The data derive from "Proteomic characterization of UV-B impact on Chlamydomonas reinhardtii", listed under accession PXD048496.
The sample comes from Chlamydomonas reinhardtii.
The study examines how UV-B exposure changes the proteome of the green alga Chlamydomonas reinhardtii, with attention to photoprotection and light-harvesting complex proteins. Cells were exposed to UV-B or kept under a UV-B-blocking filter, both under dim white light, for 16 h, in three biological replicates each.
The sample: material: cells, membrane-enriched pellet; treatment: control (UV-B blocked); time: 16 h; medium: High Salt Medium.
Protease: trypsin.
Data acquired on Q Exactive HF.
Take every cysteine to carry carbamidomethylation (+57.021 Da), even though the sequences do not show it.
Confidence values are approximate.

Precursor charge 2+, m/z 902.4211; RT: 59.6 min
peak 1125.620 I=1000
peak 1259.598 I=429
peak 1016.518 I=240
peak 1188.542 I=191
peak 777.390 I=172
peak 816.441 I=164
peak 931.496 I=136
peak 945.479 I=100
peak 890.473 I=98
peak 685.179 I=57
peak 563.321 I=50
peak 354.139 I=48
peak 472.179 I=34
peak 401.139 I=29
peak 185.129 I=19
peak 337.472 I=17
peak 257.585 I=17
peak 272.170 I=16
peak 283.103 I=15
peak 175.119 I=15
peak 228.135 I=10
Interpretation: ALAECAGDAEAAAEWLR (90%)
Error: +1.1 ppm | Intensity explained: 34% | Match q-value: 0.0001
Annotation:
175.12	y(1)+ +R
816.44	y(7)+
945.48	y(8)+ +E
1016.52	y(9)+ +A
1259.60	y(12)+ +AGD
185.13	b(2)+ +AL